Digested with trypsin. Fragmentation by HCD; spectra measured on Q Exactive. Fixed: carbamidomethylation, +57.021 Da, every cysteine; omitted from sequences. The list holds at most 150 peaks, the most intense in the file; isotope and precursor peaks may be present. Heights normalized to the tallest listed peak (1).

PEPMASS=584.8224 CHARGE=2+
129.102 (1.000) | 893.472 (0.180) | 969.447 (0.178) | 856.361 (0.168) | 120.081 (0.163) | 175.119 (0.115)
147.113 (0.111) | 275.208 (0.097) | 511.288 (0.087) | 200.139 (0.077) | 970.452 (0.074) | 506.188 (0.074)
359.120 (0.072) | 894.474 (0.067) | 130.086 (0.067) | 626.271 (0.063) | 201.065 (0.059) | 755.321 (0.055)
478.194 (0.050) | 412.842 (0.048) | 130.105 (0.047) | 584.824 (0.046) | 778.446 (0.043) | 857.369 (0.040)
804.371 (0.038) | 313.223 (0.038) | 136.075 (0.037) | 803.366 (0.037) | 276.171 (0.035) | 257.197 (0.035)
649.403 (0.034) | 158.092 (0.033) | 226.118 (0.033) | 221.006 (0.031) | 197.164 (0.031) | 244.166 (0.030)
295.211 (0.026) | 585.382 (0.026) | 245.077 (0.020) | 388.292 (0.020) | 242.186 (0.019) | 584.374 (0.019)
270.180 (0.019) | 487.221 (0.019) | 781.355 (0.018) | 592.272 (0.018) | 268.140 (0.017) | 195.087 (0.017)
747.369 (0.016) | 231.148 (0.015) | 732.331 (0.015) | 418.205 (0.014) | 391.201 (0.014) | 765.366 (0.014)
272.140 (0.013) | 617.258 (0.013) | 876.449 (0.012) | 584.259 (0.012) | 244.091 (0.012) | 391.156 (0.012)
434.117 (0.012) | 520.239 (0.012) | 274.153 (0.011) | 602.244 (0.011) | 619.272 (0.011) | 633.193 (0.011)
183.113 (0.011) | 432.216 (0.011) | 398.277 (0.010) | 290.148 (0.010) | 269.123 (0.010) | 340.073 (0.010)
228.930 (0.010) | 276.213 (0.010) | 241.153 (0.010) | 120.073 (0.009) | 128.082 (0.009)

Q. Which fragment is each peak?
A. [(120.081, "immonium F"), (129.102, "y1-H2O"), (130.086, "y1-NH3"), (130.105, "y1-H2O M+1"), (147.113, "y1"), (257.197, "y2-H2O"), (275.208, "y2"), (276.171, "b2"), (276.213, "y2 M+1"), (359.120, "internal DEN"), (388.292, "y3"), (391.201, "b3"), (506.188, "internal DENF"), (511.288, "y8²⁺"), (520.239, "b4"), (584.824, "precursor²⁺"), (617.258, "b5-NH3"), (649.403, "y5"), (778.446, "y6"), (781.355, "b6"), (876.449, "y7-NH3"), (893.472, "y7"), (894.474, "y7 M+1")]

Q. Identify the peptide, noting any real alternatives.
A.
#1 FKDENFIKK | 99%

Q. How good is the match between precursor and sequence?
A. m/z calculated: 584.8217. Resulting error: +1.2 ppm.

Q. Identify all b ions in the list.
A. b2, b3, b4 and b6.

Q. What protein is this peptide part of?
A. Peptidyl-prolyl cis-trans isomerase CYP19-1 (CYP19-1, Q38900), residues 91 to 99 (other genes whose proteins hold it: 1).